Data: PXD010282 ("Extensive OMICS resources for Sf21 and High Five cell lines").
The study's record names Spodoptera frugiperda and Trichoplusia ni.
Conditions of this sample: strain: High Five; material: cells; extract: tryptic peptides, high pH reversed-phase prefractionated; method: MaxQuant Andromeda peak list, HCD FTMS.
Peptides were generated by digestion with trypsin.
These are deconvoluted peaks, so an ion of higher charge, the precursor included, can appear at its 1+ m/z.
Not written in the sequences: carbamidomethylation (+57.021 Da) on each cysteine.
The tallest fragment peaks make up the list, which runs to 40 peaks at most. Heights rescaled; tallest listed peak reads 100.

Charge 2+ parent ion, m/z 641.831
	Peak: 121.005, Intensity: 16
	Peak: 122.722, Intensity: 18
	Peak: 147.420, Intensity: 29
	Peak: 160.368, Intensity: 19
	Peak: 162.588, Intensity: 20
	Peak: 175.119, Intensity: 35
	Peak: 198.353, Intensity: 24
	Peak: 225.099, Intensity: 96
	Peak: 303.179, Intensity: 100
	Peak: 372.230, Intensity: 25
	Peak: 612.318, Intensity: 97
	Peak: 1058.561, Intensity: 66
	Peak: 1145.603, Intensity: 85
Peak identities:
y1	175.119
y2	303.179
y5	612.318
y9	1058.561
y10	1145.603
b2	225.099
Top candidate: HSVALYPPDQR [firm, 99%]
Elemental formula: C57H87N17O17
Backbone bonds with an ion: 5 of 10
Species: Trichoplusia ni